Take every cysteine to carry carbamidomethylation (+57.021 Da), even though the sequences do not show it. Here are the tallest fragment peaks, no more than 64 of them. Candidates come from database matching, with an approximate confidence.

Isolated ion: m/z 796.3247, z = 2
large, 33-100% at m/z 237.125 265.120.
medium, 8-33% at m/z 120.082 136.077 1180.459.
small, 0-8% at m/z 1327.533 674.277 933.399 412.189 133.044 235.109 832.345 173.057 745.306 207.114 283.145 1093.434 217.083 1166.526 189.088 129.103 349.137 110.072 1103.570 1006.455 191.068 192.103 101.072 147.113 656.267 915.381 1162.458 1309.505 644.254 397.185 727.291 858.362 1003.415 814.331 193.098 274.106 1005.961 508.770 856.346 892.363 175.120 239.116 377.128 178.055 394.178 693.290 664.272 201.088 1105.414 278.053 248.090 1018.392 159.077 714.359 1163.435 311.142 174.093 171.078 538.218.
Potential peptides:
1. TYFSCTSAHTSTGDG [99%]
Calculated monoisotopic mass: 1590.6257 Da
Error: +5.8 ppm
Matched intensity: 82%
Backbone bonds with an ion: 10 of 14
Protein: Succinate dehydrogenase [ubiquinone] flavoprotein subunit, mitochondrial (SDHA, P31040)
Protein's organism: Homo sapiens
Measured neutral mass: 1590.635 Da
Order taken from the database: T1-Y2, H9-S11, D14-G15
Matched peaks: immonium H 110.07, immonium F 120.08, immonium C(cam) 133.04, immonium Y 136.08, internal-SA 159.08, internal-TS-H2O 171.08, y2-H2O 173.06, internal-TS 189.09, y2 191.07, internal-FS-CO 207.11, internal-FS 235.11, a2 237.13, internal-HT 239.12, y3 248.09, b2 265.12, internal-TGD 274.11, internal-YF-CO 283.15, internal-YF 311.14, y4 349.14, b3-H2O 394.18, internal-TSAH 397.19, b3 412.19, y11-H2O++ 538.22, y7-H2O 656.27, y13++ 664.27, y7 674.28, y8 745.31, y9-H2O 814.33, y9 832.35, y10-H2O 915.38, y10 933.40, y11 1093.43, y12-H2O 1162.46, y12 1180.46, y13-H2O 1309.51, y13 1327.53

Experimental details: Origin (species): Homo sapiens. The technique used to fragment the peptides was HCD.